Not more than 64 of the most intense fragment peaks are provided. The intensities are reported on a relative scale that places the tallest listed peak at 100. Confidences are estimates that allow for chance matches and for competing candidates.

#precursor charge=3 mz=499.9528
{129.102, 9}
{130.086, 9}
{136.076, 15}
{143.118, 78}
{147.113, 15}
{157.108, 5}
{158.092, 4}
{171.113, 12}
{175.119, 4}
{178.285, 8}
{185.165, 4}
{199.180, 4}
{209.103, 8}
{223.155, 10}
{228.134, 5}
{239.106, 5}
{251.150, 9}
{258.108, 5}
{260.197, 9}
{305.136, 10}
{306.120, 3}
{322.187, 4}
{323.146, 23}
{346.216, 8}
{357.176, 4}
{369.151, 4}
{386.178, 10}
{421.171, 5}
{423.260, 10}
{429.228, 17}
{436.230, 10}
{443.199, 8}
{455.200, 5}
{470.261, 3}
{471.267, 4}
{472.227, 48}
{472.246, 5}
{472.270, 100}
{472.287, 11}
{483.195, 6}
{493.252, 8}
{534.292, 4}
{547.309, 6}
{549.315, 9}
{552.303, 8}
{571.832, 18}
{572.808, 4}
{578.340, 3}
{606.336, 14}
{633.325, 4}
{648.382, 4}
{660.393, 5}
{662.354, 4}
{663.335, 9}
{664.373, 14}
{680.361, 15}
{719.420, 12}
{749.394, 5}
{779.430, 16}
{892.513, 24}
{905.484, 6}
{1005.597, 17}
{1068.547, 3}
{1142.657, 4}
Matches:
#1 GLNAHILVQEYIK, 0.99
Mods: none
Elemental formula: C69H112N18O19
Monoisotopic mass: 1496.8351 Da
Bonds covered: 10 of 12
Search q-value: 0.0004
From protein: Ribosomal protein bS6--L-glutamate ligase (rimK, P0C0U5)
Protein positions: 169-181
Species: Escherichia coli
Precursor neutral mass: 1496.837 Da
Residues whose order the peaks leave open: G1-L2, N3-A4
Explained peaks:
{129.102, 9} (y1-18)
{130.086, 9} (y1-17)
{136.076, 15} (imm(Y))
{143.118, 78} (a2)
{147.113, 15} (y1)
{157.108, 5} (none)
{158.092, 4} (none)
{171.113, 12} (b2)
{175.119, 4} (none)
{178.285, 8} (none)
{185.165, 4} (none)
{199.180, 4} (none)
{209.103, 8} (internal-AH)
{223.155, 10} (internal-HI-28)
{228.134, 5} (internal-LN)
{239.106, 5} (none)
{251.150, 9} (internal-HI)
{258.108, 5} (internal-QE)
{260.197, 9} (y2)
{305.136, 10} (none)
{306.120, 3} (none)
{322.187, 4} (internal-AHI)
{323.146, 23} (internal-NAH)
{346.216, 8} (none)
{357.176, 4} (internal-VQE)
{369.151, 4} (none)
{386.178, 10} (none)
{421.171, 5} (internal-QEY)
{423.260, 10} (y3)
{429.228, 17} (none)
{436.230, 10} (internal-LNAH)
{443.199, 8} (none)
{455.200, 5} (none)
{470.261, 3} (internal-LVQE)
{471.267, 4} (none)
{472.227, 48} (none)
{472.246, 5} (none)
{472.270, 100} (none)
{472.287, 11} (none)
{483.195, 6} (none)
{493.252, 8} (b5)
{534.292, 4} (y4-18)
{547.309, 6} (none)
{549.315, 9} (none)
{552.303, 8} (y4)
{571.832, 18} (y9(2+))
{572.808, 4} (none)
{578.340, 3} (a6)
{606.336, 14} (b6)
{633.325, 4} (none)
{648.382, 4} (none)
{660.393, 5} (none)
{662.354, 4} (y5-18)
{663.335, 9} (y5-17)
{664.373, 14} (y11(2+))
{680.361, 15} (y5)
{719.420, 12} (b7)
{749.394, 5} (none)
{779.430, 16} (y6)
{892.513, 24} (y7)
{905.484, 6} (none)
{1005.597, 17} (y8)
{1068.547, 3} (none)
{1142.657, 4} (y9)

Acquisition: Sample from Escherichia coli. Conditions of this sample: run type: fraction series; strain: K12; material: affinity pull-down eluate from cell lysate; genotype: SPA-tagged yacL; treatment: anti-FLAG pull-down, bait YacL; extract: sulfo-SDA crosslinked tryptic peptides, peptide size exclusion fraction; fraction: SEC fraction 09. Enzyme used for proteolysis: trypsin. Acquisition instrument: Orbitrap Fusion Lumos.